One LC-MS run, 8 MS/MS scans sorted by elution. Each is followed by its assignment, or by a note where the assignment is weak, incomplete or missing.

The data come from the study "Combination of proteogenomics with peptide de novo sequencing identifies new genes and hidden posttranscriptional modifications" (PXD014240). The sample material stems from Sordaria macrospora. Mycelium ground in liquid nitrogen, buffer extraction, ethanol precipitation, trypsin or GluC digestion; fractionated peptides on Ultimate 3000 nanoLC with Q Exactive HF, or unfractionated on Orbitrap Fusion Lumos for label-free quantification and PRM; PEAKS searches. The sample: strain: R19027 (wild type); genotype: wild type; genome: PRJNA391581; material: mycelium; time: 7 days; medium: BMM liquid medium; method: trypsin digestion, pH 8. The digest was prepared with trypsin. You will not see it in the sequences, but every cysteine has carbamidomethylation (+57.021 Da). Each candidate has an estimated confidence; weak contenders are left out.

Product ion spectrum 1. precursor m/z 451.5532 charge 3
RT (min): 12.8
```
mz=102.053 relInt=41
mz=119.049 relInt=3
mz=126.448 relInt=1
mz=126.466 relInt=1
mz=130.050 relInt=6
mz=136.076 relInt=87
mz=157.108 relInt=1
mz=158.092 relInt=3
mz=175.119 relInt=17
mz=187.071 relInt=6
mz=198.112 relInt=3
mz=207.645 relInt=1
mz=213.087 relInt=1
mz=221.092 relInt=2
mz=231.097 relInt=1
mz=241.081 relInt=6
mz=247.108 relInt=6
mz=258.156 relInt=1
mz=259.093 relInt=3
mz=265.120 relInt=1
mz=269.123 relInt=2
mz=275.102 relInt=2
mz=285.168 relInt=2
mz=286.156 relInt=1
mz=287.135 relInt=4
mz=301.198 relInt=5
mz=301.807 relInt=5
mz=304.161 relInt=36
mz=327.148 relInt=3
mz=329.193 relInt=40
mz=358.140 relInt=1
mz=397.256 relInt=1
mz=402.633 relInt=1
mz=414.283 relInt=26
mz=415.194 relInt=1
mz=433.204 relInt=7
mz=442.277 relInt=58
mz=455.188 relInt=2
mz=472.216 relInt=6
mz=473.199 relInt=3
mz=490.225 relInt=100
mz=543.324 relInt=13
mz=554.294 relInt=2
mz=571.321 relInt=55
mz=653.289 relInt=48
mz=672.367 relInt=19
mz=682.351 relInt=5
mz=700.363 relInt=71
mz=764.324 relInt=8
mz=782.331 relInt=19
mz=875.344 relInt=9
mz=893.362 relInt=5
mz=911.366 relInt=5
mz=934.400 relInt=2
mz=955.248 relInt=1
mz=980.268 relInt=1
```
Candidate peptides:
- RTAIEEYGEER (confidence 99%)
Chemical formula: C56H89N17O22
Calculated mass: 1351.6368 Da
Precursor mass error: +0.7 ppm
Bonds covered: 9 of 10
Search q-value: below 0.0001
Assignments: 136.076 is imm. Y | 157.108 is y1-H2O | 158.092 is y1-NH3 | 175.119 is y1 | 187.071 is internal GE | 221.092 is internal YG | 231.097 is internal EE-CO | 241.081 is internal EE-H2O | 258.156 is b2 | 259.093 is internal EE | 287.135 is y2-NH3 | 301.198 is a3 | 304.161 is y2 | 327.148 is y5++ | 329.193 is b3 | 414.283 is a4 | 415.194 is y3-H2O | 433.204 is y3 | 442.277 is b4 | 472.216 is y4-H2O | 473.199 is y4-NH3 | 490.225 is y4 | 543.324 is a5 | 554.294 is b5-NH3 | 571.321 is b5 | 653.289 is y5 | 672.367 is a6 | 682.351 is b6-H2O | 700.363 is b6 | 764.324 is y6-H2O | 782.331 is y6 | 893.362 is y7-H2O | 911.366 is y7

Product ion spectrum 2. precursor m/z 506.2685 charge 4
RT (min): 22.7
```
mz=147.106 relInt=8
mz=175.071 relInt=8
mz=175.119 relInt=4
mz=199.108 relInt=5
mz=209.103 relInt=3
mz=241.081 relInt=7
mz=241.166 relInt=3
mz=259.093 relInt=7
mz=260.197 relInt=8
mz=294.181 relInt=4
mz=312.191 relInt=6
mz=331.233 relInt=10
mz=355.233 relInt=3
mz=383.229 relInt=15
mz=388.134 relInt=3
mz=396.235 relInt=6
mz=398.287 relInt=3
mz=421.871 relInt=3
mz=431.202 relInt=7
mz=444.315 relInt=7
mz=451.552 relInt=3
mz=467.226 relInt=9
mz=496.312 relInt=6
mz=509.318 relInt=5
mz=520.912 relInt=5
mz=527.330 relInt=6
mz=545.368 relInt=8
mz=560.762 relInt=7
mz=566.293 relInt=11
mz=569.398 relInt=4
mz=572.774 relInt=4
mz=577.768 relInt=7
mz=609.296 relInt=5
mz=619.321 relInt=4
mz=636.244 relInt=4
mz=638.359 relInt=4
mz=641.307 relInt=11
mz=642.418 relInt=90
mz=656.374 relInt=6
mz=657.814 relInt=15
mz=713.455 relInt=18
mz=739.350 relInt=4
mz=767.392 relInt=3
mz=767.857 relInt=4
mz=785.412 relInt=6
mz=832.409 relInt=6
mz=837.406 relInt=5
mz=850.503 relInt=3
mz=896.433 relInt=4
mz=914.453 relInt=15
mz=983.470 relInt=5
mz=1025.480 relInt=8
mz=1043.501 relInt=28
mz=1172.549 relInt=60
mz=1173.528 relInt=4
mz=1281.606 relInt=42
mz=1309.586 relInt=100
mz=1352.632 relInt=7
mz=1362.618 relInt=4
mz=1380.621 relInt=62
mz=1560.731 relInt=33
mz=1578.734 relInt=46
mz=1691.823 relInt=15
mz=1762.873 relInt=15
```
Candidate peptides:
- RKIEEEEEEHAPTIALK (confidence 99%)
Chemical formula: C87H144N24O31
Calculated mass: 2021.0429 Da
Precursor mass error: +1.0 ppm
Bonds covered: 13 of 16
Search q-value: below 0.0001
Assignments: 199.108 is internal PT | 209.103 is internal HA | 241.081 is internal EE-H2O | 259.093 is internal EE | 260.197 is y2 | 294.181 is internal PTI-H2O | 312.191 is internal PTI | 331.233 is y3 | 383.229 is internal APTI | 388.134 is internal EEE | 398.287 is b3 | 444.315 is y4 | 496.312 is internal PTIAL | 509.318 is b4-H2O | 527.330 is b4 | 545.368 is y5 | 577.768 is b9-H2O++ | 619.321 is y11++ | 638.359 is b5-H2O | 642.418 is y6 | 656.374 is b5 | 713.455 is y7 | 739.350 is b12++ | 767.392 is b6-H2O | 785.412 is b6 | 837.406 is b14-H2O++ | 850.503 is y8 | 896.433 is b7-H2O | 914.453 is b7 | 1025.480 is b8-H2O | 1043.501 is b8 | 1172.549 is b9 | 1281.606 is a10 | 1309.586 is b10 | 1362.618 is b11-H2O | 1380.621 is b11 | 1560.731 is b13-H2O | 1578.734 is b13 | 1691.823 is b14 | 1762.873 is b15

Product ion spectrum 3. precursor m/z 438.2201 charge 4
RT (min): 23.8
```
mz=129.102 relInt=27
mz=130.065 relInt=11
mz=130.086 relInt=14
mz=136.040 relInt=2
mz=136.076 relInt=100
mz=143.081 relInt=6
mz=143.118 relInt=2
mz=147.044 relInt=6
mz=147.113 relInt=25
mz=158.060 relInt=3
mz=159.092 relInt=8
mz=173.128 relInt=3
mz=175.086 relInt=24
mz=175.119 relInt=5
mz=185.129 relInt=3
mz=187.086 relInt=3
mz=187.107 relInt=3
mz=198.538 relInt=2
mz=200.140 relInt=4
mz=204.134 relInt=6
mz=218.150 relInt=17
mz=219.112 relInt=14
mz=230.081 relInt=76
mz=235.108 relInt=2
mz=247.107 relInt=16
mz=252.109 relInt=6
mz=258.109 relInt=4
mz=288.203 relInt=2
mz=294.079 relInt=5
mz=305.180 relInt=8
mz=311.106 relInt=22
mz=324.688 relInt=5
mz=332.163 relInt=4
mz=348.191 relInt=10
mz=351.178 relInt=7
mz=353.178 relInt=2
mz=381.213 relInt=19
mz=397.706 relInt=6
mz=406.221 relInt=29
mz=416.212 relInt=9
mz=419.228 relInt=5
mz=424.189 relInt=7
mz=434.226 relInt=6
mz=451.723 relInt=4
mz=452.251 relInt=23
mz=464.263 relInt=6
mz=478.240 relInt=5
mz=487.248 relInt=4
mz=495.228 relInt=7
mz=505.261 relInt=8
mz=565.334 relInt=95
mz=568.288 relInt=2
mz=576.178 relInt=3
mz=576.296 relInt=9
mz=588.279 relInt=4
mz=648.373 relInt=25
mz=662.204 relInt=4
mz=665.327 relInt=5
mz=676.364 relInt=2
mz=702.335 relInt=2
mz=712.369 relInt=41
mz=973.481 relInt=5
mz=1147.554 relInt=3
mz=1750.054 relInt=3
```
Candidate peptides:
- SGAGIYNPAAAGAAGSSTAR (confidence 55%)
- DDKKTTDQSAAEAAVAK via the M+1 peak (confidence 10%)
- other (confidence 35%)
Different peptides fit this precursor.
Assignments, assuming the first: 136.076 is imm. Y | 175.119 is y1 | 451.723 is y11-NH3++ | 973.481 is b11

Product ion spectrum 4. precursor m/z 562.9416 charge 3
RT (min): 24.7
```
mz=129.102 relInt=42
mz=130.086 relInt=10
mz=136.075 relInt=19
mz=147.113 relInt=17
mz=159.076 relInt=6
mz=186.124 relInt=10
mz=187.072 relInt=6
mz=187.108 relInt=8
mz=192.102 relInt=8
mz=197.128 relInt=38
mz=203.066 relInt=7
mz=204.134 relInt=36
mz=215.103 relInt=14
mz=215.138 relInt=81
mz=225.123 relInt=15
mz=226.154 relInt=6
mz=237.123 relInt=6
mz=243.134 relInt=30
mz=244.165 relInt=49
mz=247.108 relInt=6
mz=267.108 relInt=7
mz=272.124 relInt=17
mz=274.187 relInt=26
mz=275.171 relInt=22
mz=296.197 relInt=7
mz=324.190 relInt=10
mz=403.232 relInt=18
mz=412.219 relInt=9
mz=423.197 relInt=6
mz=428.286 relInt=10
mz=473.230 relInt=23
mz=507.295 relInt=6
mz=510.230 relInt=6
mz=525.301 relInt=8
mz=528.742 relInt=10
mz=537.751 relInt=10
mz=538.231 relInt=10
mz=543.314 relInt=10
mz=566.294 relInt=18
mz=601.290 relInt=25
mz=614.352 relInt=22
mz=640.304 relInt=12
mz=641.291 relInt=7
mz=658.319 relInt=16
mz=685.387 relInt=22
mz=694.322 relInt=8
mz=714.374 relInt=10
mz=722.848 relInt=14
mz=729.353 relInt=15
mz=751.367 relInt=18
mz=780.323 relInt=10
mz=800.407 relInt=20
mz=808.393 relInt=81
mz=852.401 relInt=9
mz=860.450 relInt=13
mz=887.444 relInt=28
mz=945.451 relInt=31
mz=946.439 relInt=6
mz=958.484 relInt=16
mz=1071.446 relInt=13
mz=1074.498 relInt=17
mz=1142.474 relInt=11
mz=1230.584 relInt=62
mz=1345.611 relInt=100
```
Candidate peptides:
- ELVDGVEHGGQYGAAGK (confidence 99%)
Chemical formula: C72H111N21O26
Calculated mass: 1685.8009 Da
Precursor mass error: +1.2 ppm
Bonds covered: 12 of 16
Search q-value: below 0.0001
Assignments: 129.102 is y1-H2O | 130.086 is y1-NH3 | 136.075 is imm. Y | 147.113 is y1 | 186.124 is y2-H2O | 187.108 is y2-NH3 | 204.134 is y2 | 215.103 is internal VD | 215.138 is a2 | 225.123 is b2-H2O | 243.134 is b2 | 267.108 is internal EH | 272.124 is internal VDG | 275.171 is y3 | 324.190 is b3-H2O | 403.232 is y5 | 423.197 is internal GVEH | 473.230 is y10++ | 528.742 is y11-H2O++ | 537.751 is y11++ | 566.294 is y6 | 722.848 is y15++ | 751.367 is y8 | 808.393 is y9 | 945.451 is y10 | 1074.498 is y11 | 1230.584 is y13 | 1345.611 is y14
Looks chimeric with: AKDAANSAASDAADALPK, charge 3, m/z 562.95; its peaks: 244.165 is y2 | 428.286 is y4 | 543.314 is y5 | 614.352 is y6 | 658.319 is b7 | 685.387 is y7 | 729.353 is b8 | 887.444 is y9 | 958.484 is y10

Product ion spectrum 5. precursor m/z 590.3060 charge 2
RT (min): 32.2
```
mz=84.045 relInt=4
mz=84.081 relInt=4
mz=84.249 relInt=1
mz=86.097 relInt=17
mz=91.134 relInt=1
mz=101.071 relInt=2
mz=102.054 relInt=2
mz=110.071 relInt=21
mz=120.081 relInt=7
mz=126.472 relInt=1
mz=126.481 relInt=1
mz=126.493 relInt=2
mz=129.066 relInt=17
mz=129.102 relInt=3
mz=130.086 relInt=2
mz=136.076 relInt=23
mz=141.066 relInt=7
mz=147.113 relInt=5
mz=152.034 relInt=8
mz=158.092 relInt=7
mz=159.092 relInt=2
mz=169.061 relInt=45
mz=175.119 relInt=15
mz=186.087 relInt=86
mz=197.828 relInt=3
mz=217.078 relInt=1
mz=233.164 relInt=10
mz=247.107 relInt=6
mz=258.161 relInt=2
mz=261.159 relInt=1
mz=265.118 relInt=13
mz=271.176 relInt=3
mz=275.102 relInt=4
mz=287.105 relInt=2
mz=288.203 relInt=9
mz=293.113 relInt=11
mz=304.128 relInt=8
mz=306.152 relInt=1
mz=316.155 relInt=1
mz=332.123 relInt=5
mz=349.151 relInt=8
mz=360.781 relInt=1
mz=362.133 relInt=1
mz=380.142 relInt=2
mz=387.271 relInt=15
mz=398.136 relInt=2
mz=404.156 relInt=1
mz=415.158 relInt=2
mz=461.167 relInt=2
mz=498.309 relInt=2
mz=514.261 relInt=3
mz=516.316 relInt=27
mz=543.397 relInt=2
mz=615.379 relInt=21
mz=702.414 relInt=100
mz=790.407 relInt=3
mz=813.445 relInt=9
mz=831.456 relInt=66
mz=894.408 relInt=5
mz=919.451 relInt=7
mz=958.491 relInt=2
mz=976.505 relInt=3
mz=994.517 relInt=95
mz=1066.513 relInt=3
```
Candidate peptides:
- GQYESVEVIR (confidence 99%)
Chemical formula: C51H82N14O18
Calculated mass: 1178.5932 Da
Precursor mass error: +3.6 ppm
Bonds covered: 8 of 9
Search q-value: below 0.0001
Assignments: 84.045 is imm. E-H2O | 86.097 is imm. L/I | 101.071 is imm. Q | 102.054 is imm. E | 136.076 is imm. Y | 158.092 is a2 | 169.061 is b2-NH3 | 175.119 is y1 | 186.087 is b2 | 265.118 is internal YE-CO | 271.176 is y2-NH3 | 275.102 is internal YE-H2O | 288.203 is y2 | 293.113 is internal YE | 332.123 is b3-NH3 | 349.151 is b3 | 362.133 is internal YES-H2O | 380.142 is internal YES | 387.271 is y3 | 461.167 is b4-NH3 | 516.316 is y4 | 615.379 is y5 | 702.414 is y6 | 813.445 is y7-H2O | 831.456 is y7 | 976.505 is y8-H2O | 994.517 is y8

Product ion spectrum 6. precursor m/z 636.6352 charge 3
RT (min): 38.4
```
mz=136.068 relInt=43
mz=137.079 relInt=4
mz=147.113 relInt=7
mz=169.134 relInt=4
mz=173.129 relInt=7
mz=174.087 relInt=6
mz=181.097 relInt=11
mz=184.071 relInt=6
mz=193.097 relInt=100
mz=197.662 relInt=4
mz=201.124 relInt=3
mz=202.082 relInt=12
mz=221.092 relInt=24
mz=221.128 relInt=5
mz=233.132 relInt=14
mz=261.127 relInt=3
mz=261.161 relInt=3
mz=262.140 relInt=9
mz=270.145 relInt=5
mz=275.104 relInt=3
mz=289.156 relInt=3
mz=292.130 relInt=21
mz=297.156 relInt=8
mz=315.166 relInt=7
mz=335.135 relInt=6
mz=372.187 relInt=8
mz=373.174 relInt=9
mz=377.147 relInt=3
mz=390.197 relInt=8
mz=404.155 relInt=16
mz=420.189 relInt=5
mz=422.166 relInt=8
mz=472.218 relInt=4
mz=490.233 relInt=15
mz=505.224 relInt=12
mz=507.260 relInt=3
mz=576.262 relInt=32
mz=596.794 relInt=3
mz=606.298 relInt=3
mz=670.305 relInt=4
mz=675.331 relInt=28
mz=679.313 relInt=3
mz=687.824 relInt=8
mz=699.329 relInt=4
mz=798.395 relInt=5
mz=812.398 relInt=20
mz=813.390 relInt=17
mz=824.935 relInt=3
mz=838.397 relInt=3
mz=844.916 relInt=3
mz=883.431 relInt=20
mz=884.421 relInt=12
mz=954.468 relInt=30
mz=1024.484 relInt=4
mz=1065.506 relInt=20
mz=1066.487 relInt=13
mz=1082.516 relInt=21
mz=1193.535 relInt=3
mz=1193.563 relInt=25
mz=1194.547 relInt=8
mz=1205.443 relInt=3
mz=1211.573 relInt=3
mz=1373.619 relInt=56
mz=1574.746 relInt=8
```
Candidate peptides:
- GYNSIYQQAAHVADQDK (confidence 99%)
Chemical formula: C82H122N24O29
Calculated mass: 1906.8810 Da
Precursor mass error: +1.5 ppm
Bonds covered: 13 of 16
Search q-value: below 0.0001
Assignments: 147.113 is y1 | 173.129 is internal SI-CO | 174.087 is internal NS-CO | 184.071 is internal NS-H2O | 193.097 is a2 | 201.124 is internal SI | 202.082 is internal NS | 221.092 is b2 | 262.140 is y2 | 292.130 is internal YQ | 297.156 is internal NSI-H2O | 315.166 is internal NSI | 335.135 is b3 | 372.187 is y3-H2O | 373.174 is y3-NH3 | 390.197 is y3 | 404.155 is b4-H2O | 420.189 is internal YQQ | 422.166 is b4 | 505.224 is y4 | 576.262 is y5 | 596.794 is y11-H2O++ | 675.331 is y6 | 812.398 is y7 | 883.431 is y8 | 954.468 is y9 | 1065.506 is y10-NH3 | 1082.516 is y10 | 1193.563 is y11-NH3

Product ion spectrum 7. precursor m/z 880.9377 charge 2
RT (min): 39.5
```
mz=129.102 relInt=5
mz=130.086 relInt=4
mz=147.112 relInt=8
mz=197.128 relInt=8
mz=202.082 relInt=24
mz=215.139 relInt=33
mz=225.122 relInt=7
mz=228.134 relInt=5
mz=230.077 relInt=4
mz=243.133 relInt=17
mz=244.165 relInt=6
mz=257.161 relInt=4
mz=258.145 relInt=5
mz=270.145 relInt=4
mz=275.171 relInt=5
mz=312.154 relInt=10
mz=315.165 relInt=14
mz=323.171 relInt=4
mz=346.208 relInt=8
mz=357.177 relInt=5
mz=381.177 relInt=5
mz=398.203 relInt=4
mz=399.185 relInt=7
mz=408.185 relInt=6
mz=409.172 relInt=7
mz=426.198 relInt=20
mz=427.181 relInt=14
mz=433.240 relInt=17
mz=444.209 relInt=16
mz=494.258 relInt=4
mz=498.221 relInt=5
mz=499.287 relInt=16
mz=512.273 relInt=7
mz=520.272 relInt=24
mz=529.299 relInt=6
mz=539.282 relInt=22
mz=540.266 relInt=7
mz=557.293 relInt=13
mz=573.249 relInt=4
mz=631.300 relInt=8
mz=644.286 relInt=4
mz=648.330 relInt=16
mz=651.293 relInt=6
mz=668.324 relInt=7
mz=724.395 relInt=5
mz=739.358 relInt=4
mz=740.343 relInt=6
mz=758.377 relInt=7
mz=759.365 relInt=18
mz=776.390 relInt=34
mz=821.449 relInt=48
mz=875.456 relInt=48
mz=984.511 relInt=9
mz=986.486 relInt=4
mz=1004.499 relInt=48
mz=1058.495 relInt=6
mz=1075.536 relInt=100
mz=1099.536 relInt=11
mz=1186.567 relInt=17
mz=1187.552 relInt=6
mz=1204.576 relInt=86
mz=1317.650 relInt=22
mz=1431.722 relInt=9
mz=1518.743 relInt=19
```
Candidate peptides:
- EISNLEAEVQQSSAQK (confidence 99%)
Chemical formula: C72H121N21O30
Calculated mass: 1759.8588 Da
Precursor mass error: +1.1 ppm
Bonds covered: 13 of 15
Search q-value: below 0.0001
Assignments: 129.102 is y1-H2O | 130.086 is y1-NH3 | 147.112 is y1 | 202.082 is internal SN | 215.139 is a2 | 225.122 is b2-H2O | 228.134 is internal NL | 243.133 is b2 | 257.161 is y2-H2O | 258.145 is y2-NH3 | 275.171 is y2 | 312.154 is b3-H2O | 315.165 is internal ISN | 346.208 is y3 | 357.177 is internal NLE | 426.198 is b4-H2O | 427.181 is b4-NH3 | 433.240 is y4 | 444.209 is b4 | 520.272 is y5 | 529.299 is a5 | 539.282 is b5-H2O | 540.266 is b5-NH3 | 557.293 is b5 | 631.300 is y6-NH3 | 648.330 is y6 | 668.324 is b6-H2O | 739.358 is b7-H2O | 740.343 is b7-NH3 | 758.377 is y7-H2O | 759.365 is y7-NH3 | 776.390 is y7 | 875.456 is y8 | 986.486 is y9-H2O | 1004.499 is y9 | 1075.536 is y10 | 1186.567 is y11-H2O | 1187.552 is y11-NH3 | 1204.576 is y11 | 1317.650 is y12 | 1518.743 is y14

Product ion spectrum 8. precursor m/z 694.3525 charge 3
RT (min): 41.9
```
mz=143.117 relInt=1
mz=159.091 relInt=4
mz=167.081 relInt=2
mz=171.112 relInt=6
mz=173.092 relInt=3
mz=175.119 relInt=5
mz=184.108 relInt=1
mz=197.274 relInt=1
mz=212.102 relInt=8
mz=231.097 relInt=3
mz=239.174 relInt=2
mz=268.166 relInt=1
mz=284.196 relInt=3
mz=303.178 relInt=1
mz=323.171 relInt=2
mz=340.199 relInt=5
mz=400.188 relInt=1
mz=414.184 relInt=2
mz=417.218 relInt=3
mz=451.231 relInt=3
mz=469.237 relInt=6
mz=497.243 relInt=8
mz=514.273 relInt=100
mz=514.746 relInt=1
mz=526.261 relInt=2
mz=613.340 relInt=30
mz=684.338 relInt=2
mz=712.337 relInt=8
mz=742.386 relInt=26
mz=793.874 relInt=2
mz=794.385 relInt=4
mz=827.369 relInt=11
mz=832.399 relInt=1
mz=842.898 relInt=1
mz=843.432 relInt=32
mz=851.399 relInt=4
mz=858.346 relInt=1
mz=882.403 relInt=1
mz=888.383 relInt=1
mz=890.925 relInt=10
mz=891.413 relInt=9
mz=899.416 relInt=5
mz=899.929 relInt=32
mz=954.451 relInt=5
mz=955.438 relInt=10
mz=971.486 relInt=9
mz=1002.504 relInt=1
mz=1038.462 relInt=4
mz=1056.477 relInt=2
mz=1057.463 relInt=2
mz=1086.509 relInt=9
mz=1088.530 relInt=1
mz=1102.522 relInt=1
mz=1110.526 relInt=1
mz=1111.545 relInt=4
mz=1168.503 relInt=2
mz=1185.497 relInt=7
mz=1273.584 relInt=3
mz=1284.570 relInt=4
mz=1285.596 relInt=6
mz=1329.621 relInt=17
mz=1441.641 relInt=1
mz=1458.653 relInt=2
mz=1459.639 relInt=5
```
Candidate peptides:
- LGIPNKEGWDQTEVPNQR (confidence 99%)
Chemical formula: C90H141N27O30
Calculated mass: 2080.0338 Da
Precursor mass error: +0.9 ppm
Bonds covered: 14 of 17
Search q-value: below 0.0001
Assignments: 143.117 is a2 | 159.091 is imm. W | 171.112 is b2 | 175.119 is y1 | 184.108 is internal PN-CO | 212.102 is internal PN | 231.097 is internal TE | 268.166 is internal GIP | 284.196 is b3 | 303.178 is y2 | 340.199 is internal PNK | 400.188 is y3-NH3 | 417.218 is y3 | 469.237 is internal PNKE | 497.243 is y4-NH3 | 514.273 is y4 | 526.261 is internal PNKEG | 613.340 is y5 | 712.337 is internal PNKEGW | 742.386 is y6 | 793.874 is y13++ | 843.432 is y7 | 890.925 is y15-NH3++ | 899.416 is y15++ | 954.451 is y8-NH3 | 971.486 is y8 | 1086.509 is y9 | 1329.621 is y11 | 1441.641 is y12-NH3 | 1458.653 is y12